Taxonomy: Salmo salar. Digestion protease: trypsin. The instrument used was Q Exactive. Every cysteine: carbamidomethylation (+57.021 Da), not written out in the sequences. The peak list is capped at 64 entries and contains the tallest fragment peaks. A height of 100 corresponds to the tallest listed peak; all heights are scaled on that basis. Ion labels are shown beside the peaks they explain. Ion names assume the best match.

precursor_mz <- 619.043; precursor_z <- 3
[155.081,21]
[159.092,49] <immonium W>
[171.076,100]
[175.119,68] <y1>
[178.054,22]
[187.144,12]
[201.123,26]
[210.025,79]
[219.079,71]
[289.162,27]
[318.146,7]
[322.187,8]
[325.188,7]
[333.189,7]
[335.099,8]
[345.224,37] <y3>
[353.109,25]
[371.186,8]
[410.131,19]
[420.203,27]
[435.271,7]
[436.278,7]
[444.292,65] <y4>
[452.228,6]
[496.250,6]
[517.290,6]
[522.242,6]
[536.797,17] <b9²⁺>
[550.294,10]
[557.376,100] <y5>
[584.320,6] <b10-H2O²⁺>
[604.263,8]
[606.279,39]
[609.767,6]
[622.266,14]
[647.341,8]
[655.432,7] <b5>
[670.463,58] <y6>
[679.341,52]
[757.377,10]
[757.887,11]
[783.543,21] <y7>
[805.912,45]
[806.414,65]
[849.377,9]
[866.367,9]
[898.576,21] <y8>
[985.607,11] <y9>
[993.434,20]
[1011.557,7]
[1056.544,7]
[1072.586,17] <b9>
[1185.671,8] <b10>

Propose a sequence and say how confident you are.
KKVWINTSDIILVGLR (prob. 99%)

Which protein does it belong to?
Eukaryotic translation initiation factor 4C (IF1AX, B5X9N2), residues 67 to 82.

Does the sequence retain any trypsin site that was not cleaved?
Yes, 2; the enzyme did not cut after K1 and K2.

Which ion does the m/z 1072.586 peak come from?
At m/z 1072.586 the ion is b9, which denotes the first 9 residues (KKVWINTSD), charge 1+.

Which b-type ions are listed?
b5, b9 and b10.